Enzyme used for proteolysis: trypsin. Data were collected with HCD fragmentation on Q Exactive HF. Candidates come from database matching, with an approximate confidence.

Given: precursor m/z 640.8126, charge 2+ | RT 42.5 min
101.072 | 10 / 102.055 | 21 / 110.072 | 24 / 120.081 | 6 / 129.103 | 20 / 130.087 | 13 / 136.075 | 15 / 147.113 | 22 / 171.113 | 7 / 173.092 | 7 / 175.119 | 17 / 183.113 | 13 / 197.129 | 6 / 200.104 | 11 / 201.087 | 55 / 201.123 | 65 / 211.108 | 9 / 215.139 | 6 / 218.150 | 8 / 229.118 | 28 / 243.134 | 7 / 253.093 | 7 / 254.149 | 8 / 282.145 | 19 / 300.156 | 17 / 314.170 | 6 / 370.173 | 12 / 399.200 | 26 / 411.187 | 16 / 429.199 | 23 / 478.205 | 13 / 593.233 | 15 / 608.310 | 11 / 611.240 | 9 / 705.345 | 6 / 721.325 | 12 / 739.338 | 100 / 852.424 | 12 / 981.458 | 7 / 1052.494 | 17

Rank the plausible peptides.
EVAEIPGADHDK
Certainty: 99%

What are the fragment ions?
{"a1": 102.055, "imm. H": 110.072, "y1-H2O": 129.103, "y1-NH3": 130.087, "y1": 147.113, "int. VA": 171.113, "int. AE-CO": 173.092, "int. AE": 201.087, "a2": 201.123, "b2-H2O": 211.108, "int. EI-CO": 215.139, "b2": 229.118, "int. EI": 243.134, "int. DH": 253.093, "b3-H2O": 282.145, "b3": 300.156, "int. AEI": 314.170, "y7++": 370.173, "y3": 399.200, "b4-H2O": 411.187, "b4": 429.199, "int. PGADH": 478.205, "int. PGADHD": 593.233, "y7-H2O": 721.325, "y7": 739.338, "y8": 852.424, "y9": 981.458, "y10": 1052.494}